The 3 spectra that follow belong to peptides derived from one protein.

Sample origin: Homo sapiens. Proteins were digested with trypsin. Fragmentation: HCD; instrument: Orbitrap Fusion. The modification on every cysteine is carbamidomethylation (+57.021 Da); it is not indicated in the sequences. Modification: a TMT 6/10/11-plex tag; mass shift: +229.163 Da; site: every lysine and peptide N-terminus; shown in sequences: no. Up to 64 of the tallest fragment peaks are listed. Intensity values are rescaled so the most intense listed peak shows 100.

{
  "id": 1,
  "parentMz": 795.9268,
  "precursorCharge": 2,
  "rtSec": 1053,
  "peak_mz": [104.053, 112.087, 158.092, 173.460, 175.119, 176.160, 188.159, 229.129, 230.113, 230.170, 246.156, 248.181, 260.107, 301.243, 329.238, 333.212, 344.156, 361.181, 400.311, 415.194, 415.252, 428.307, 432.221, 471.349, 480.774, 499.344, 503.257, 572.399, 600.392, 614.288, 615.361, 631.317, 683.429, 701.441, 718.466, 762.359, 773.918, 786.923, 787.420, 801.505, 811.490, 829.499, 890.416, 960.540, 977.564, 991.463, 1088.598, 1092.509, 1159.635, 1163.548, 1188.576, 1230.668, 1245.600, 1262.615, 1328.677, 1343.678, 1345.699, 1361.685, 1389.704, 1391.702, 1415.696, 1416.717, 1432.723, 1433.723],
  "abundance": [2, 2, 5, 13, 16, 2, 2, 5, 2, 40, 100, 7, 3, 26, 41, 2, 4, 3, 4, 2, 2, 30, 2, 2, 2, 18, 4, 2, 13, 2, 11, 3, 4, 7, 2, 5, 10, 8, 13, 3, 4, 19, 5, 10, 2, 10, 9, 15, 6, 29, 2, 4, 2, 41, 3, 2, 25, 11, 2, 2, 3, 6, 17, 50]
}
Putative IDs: {"VVATTQMQAADAR": "99%"}
Explained peaks:
y1: 175.119
y2: 246.156
y3: 361.181
y4: 432.221
y5: 503.257
y6: 631.317
y7: 762.359
y8: 890.416
y9: 991.463
y10: 1092.509
y11: 1163.548
y12: 1262.615
b1: 329.238
b2: 428.307
b3: 499.344
b4: 600.392
b5: 701.441
b6: 829.499
b7: 960.540
b8: 1088.598
b9: 1159.635
b10: 1230.668
b11: 1345.699
y1-NH3: 158.092
y2-NH3: 229.129
y3-NH3: 344.156
y4-NH3: 415.194
y6-NH3: 614.288
y12-NH3: 1245.600
b5-H2O: 683.429
b6-H2O: 811.490
b11-NH3: 1328.677
a1: 301.243
a2: 400.311
a3: 471.349
a4: 572.399
a6: 801.505
precursor-H2O(2+): 786.923
precursor-NH3(2+): 787.420
int TQ: 230.113
int QM: 260.107
imm. M: 104.053
imm. R-NH3: 112.087
whole tag: 230.170

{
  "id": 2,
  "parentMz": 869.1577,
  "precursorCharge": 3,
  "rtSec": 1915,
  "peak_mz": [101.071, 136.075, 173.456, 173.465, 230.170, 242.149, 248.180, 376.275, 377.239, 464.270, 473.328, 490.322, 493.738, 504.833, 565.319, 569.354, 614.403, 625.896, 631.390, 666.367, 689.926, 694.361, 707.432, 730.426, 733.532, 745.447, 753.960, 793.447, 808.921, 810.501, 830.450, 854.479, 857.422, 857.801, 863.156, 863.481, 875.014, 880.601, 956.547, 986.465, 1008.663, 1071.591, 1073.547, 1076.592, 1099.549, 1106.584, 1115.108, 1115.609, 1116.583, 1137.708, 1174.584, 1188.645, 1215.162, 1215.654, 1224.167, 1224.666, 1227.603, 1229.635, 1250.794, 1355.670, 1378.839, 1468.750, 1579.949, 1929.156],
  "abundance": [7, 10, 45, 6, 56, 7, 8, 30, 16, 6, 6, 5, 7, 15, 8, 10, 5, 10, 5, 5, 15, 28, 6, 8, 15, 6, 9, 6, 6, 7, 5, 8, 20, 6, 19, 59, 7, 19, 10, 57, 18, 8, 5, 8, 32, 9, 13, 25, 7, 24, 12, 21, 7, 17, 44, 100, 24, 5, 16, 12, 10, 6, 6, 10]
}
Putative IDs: {"FSTEYELQQLEQFKK": "99%"}
Explained peaks:
y1: 376.275
y2: 733.532
y3: 880.601
y4: 1008.663
y4(2+): 504.833
y5: 1137.708
y5(2+): 569.354
y6: 1250.794
y6(2+): 625.896
y7: 1378.839
y7(2+): 689.926
y8(2+): 753.960
y9(2+): 810.501
y10(2+): 875.014
y11(2+): 956.547
y13(2+): 1071.591
y14(2+): 1115.108
b1: 377.239
b2: 464.270
b3: 565.319
b4: 694.361
b5: 857.422
b6: 986.465
b7: 1099.549
b8: 1227.603
b9: 1355.670
b10: 1468.750
y8-NH3(2+): 745.447
b14-H2O(2+): 1106.584
a4: 666.367
precursor-H2O(3+): 863.156
precursor-NH3(3+): 863.481
int LQ: 242.149
imm. Q: 101.071
imm. Y: 136.075
whole tag: 230.170
y14(2+)+i: 1115.609

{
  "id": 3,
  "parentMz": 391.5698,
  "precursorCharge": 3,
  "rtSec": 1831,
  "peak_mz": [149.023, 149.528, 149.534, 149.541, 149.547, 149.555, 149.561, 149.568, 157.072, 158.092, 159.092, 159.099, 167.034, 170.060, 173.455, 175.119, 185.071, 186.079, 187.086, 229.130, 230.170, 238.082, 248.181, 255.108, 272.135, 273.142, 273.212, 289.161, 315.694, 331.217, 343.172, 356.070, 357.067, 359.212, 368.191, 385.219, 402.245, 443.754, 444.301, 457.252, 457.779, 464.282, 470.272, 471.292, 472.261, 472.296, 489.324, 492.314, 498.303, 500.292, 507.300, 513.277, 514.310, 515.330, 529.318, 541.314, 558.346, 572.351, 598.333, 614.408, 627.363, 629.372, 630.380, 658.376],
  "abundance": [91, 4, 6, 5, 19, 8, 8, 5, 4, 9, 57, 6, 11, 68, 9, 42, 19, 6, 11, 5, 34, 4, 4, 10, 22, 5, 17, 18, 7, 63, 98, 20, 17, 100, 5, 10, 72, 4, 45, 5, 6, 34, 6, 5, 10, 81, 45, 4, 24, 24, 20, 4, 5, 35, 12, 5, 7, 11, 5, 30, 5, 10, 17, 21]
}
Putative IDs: {"ELWILNR": "99%"}
Explained peaks:
y1: 175.119
y2: 289.161
y3: 402.245
y4: 515.330
b1: 359.212
b2: 472.296
b3: 658.376
y1-NH3: 158.092
y2-NH3: 272.135
y3-NH3: 385.219
y4-NH3: 498.303
a1: 331.217
a2: 444.301
a3: 630.380
imm. W: 159.092
whole tag: 230.170

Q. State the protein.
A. Aminopeptidase N (ANPEP, P15144).

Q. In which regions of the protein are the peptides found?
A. VVATTQMQAADAR (206-218), ELWILNR (837-843), FSTEYELQQLEQFKK (909-923).

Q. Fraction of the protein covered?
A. Residues covered: 35; residues in the protein: 967; coverage: 4%.